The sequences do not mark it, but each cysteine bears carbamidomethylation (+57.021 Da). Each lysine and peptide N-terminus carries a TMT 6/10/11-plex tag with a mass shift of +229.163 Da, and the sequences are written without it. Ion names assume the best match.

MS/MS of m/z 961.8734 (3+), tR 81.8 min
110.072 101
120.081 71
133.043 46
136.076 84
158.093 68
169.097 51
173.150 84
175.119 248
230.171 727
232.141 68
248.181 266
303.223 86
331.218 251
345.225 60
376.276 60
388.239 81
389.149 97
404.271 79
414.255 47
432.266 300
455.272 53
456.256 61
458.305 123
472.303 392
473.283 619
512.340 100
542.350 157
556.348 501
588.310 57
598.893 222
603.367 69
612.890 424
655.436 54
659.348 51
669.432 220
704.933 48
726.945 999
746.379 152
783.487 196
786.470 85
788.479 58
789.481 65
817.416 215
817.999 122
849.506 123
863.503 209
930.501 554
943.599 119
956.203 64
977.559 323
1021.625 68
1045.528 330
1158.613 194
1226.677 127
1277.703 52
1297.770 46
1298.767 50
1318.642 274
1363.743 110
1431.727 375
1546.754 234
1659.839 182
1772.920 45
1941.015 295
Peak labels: 175.119 [y1 +R], 232.141 [y2 +G], 345.225 [y3 +L], 473.283 [y4 +Q], 588.310 [y5 +D], 659.348 [y6 +A], 746.379 [y7 +S], 817.416 [y8 +A], 930.501 [y9 +L], 1045.528 [y10 +D], 1158.613 [y11 +I], 1318.642 [y12 +C], 1431.727 [y13 +L], 1546.754 [y14 +D], 1659.839 [y15 +I], 1772.920 [y16 +I], 1941.015 [y18 +PA], 1226.677 [y21^2 +PGK], 331.218 [b1 +T], 432.266 [b2 +T], 943.599 [b5 +PGK], 472.303 [b5^2], 556.348 [b7^2 +PA], 612.890 [b8^2 +I], 669.432 [b9^2 +I], 726.945 [b10^2 +D], 783.487 [b11^2 +L], 863.503 [b12^2 +C], 977.559 [b14^2 +ID], 158.093 [y1-NH3], 455.272 [y4-H2O], 456.256 [y4-NH3], 414.255 [b2-H2O], 303.223 [a1], 404.271 [a2], 956.203 [parent-NH3^3], 169.097 [int PA], 389.149 [int DLC], 512.340 [int PGK], 133.043 [imm. C(cam)], 230.171 [tag ion]
Suggested sequence: TTPGKPAIIDLCIDLASADQLGR
Reliability: 99%
PTMs: only the fixed ones; Bonds covered: 19 of 22; Precursor neutral mass: 2882.598 Da; Stretches of unproven order: P3-K5, P6-A7

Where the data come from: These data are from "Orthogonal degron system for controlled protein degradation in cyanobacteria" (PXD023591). Source species: Synechococcus elongatus PCC 7942 = FACHB-805. Conditions of this sample: strain: PCC 7942; method: TMT labelling, nanoLC-MS/MS Q Exactive HF-X, HCD DDA; mixed conditions: uninduced, 2 h induced, 4 h induced degron system (3 replicates each). The peptides come from proteins digested with trypsin.